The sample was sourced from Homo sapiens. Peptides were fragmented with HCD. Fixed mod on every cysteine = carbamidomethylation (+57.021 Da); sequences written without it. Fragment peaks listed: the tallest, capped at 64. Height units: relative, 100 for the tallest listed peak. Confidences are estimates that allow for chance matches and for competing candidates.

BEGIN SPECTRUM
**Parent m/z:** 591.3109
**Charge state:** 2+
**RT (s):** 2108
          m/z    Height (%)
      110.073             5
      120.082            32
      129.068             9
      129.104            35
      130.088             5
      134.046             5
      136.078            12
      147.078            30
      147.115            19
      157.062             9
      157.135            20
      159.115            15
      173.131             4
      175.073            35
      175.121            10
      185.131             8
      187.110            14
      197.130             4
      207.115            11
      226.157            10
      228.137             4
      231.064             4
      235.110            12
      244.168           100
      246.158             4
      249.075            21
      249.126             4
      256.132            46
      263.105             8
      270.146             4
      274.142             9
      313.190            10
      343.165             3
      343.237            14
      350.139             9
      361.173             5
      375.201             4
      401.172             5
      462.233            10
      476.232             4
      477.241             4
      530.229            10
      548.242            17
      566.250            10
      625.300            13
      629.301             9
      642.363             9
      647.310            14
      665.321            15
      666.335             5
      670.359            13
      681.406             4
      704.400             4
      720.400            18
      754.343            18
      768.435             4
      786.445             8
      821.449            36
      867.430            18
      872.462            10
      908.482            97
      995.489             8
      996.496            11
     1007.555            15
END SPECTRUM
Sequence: SSVSTETFVPK
ID confidence: 99%
Molecular formula: C52H84N12O19 | Monoisotopic mass: 1180.5976 Da | Error: +8.2 ppm
Fragment ions: 147.115 -> y1 | 244.168 -> y2 | 343.237 -> y3 | 720.400 -> y6 | 821.449 -> y7 | 908.482 -> y8 | 1007.555 -> y9 | 175.073 -> b2 | 274.142 -> b3 | 361.173 -> b4 | 129.104 -> y1-H2O | 130.088 -> y1-NH3 | 226.157 -> y2-H2O | 157.062 -> b2-H2O | 256.132 -> b3-H2O | 343.165 -> b4-H2O | 147.078 -> a2 | 159.115 -> int. SV-CO | 187.110 -> int. SV | 197.130 -> int. VP | 249.126 -> int. TF | 477.241 -> int. ETFV | 120.082 -> imm(F)